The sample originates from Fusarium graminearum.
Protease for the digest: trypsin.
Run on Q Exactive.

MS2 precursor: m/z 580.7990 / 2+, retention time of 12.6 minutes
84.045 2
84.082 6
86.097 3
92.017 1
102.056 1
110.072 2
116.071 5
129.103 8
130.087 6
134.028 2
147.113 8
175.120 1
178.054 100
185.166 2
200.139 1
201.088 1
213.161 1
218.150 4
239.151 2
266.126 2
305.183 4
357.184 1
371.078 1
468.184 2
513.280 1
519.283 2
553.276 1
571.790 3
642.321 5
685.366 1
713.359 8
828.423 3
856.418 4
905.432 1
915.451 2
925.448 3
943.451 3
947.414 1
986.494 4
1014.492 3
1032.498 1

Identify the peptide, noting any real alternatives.
VRDAAEAE(me)SAK, 90%

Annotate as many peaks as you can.
147.113 → y1+
218.150 → y2+
305.183 → y3+
519.283 → y5+
905.432 → y9+
513.280 → b5+
642.321 → b6+
713.359 → b7+
357.184 → b7++
856.418 → b8+
943.451 → b9+
1014.492 → b10+
129.103 → y1-H2O+
130.087 → y1-NH3+
200.139 → y2-H2O+
239.151 → b2-NH3+
925.448 → b9-H2O+
685.366 → a7+
828.423 → a8+
915.451 → a9+
986.494 → a10+
571.790 → precursor-H2O++
84.045 → Imm-E-H2O
84.082 → Imm-K-NH3
102.056 → Imm-E

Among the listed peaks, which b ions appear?
b5, b6, b7, b8, b9 and b10.

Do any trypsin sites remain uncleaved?
The chain stayed uncut after R2, which makes 1.